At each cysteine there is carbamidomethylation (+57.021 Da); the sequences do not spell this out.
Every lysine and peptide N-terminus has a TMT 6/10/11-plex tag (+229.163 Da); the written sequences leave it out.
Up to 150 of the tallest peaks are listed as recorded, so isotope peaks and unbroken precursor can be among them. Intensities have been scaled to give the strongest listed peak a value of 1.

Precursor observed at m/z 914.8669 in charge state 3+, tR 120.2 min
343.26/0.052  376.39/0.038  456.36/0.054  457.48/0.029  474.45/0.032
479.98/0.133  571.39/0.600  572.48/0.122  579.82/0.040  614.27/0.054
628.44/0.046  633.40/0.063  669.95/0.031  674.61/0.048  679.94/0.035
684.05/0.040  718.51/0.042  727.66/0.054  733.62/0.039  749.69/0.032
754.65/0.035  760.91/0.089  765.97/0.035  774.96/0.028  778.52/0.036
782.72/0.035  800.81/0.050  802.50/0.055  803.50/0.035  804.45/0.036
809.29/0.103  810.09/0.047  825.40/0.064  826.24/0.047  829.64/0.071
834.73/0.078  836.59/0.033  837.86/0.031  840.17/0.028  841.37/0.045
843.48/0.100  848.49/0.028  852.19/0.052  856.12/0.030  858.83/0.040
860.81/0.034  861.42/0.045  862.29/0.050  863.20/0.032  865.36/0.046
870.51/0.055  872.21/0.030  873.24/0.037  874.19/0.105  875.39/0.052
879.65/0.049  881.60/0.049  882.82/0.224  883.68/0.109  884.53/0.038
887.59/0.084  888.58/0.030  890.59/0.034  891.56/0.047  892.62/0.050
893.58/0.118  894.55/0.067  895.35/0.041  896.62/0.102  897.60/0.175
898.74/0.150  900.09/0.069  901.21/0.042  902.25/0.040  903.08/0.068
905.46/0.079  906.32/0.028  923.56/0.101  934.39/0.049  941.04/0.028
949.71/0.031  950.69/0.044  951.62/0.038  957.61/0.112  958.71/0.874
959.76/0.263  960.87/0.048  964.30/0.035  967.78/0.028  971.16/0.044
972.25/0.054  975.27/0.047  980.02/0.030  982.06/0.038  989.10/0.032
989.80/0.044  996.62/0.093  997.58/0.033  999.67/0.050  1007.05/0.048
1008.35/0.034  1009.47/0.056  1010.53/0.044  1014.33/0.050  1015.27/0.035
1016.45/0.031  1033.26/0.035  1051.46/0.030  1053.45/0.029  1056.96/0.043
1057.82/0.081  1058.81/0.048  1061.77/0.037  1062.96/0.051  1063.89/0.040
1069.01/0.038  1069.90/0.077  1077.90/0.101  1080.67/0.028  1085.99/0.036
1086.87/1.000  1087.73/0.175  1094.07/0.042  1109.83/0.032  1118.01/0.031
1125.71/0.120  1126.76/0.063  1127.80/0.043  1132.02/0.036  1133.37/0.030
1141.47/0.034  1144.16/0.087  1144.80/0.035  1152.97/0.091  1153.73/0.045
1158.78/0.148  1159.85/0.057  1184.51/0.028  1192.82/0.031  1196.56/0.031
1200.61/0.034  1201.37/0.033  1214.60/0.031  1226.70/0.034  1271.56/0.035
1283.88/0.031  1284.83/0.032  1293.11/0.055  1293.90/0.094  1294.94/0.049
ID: LLN[Deamidated]GPGDVETGTSITVPQKK
Assignment confidence: 0.98
Could also be: none in contention
Modifications: deamidation on N3
Mass error: +0.2 ppm
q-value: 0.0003
Protein's organism: Homo sapiens
Precursor neutral mass: 2741.579 Da
Residues the ladder does not order: P5-D7, G11-I14, P17-Q18
Ions assigned: 343.26 is b1, 376.39 is y1, 456.36 is b2, 479.98 is y4(2+), 571.39 is b3, 572.48 is b3 iso1, 628.44 is b4, 733.62 is y2, 843.48 is b15(2+), 874.19 is y12(2+), 897.60 is b7, 923.56 is y13(2+), 958.71 is y4, 959.76 is y4 iso1, 996.62 is b8, 997.58 is b8 iso1, 1057.82 is y5, 1058.81 is y5 iso1, 1077.90 is y17-18(2+), 1086.87 is y17(2+), 1125.71 is b9, 1126.76 is b9 iso1, 1144.16 is y18(2+), 1158.78 is y6, 1159.85 is y6 iso1, 1226.70 is b10

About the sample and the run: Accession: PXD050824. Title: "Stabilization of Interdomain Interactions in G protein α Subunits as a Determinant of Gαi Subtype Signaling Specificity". Species of origin: Homo sapiens. Proximity-labeling proteomics compared the interaction partners of the closely related G protein subunits Gαi1 and Gαi2 to explain why Gαi1 engages targets such as PDZ-RhoGEF more strongly. Labeled proteins were digested on bead, multiplexed with TMT 11-plex and fractionated, so each run mixes all conditions. The enzyme used for digestion was trypsin. Setup: Orbitrap Fusion, CID. Fragments were measured at unit resolution, so match them within 0.5 m/z.